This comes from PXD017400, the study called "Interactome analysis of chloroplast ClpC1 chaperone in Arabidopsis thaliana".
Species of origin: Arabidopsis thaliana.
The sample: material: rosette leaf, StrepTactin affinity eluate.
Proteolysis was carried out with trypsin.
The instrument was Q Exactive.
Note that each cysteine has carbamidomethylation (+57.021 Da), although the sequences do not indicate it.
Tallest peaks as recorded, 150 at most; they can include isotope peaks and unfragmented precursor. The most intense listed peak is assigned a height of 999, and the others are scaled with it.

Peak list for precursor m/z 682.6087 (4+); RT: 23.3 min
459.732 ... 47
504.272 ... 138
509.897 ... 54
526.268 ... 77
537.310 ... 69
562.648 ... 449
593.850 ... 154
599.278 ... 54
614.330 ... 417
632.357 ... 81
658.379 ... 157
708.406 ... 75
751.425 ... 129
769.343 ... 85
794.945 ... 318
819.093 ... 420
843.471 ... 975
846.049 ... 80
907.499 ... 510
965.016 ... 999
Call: SSVPSNNIDGAPSSVELSKNRVAVGSR - 0.90
Modified residues: none
Elemental formula: C112H191N37O42
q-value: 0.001
Measured neutral mass: 2726.406 Da
Peak annotations:
y19^2: 965.02
y16^2: 843.47
y18^2: 907.50
y16^3: 562.65
y15^2: 794.95
y12^2: 658.38
y11^2: 593.85
y14^2: 751.43
y10^2: 537.31